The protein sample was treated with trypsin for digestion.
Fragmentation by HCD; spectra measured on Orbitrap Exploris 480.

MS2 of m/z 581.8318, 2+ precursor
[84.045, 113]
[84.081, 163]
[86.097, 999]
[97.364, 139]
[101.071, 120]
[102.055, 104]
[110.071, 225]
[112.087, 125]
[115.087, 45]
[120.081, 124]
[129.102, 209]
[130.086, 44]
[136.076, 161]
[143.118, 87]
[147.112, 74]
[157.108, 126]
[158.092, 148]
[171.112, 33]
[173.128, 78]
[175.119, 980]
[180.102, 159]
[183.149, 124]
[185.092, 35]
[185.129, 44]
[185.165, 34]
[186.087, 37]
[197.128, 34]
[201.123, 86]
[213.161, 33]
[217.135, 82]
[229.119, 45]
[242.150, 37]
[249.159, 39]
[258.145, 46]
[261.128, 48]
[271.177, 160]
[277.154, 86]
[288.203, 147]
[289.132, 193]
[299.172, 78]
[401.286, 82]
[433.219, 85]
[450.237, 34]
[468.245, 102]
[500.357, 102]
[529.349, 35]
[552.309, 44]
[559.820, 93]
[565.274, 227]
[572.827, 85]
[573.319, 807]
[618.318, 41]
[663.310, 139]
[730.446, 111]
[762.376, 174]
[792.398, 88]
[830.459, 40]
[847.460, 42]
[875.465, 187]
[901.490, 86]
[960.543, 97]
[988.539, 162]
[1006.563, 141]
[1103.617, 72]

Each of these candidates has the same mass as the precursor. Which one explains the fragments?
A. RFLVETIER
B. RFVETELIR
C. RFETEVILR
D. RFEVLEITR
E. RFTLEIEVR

C = RFETEVILR.

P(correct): 99%
Peak annotations: 84.045 [imm E-H2O], 86.097 [imm L/I], 102.055 [imm E], 112.087 [imm R-NH3], 120.081 [imm F], 157.108 [y1-H2O], 158.092 [y1-NH3], 175.119 [y1], 185.165 [internal VI-CO], 201.123 [internal EV-CO], 213.161 [internal VI], 229.119 [internal EV], 271.177 [y2-NH3], 288.203 [y2], 401.286 [y3], 433.219 [b3], 500.357 [y4], 572.827 [precursor-H2O^2+], 573.319 [precursor-NH3^2+], 663.310 [b5], 730.446 [y6], 762.376 [b6], 875.465 [b7], 988.539 [b8], 1006.563 [y8]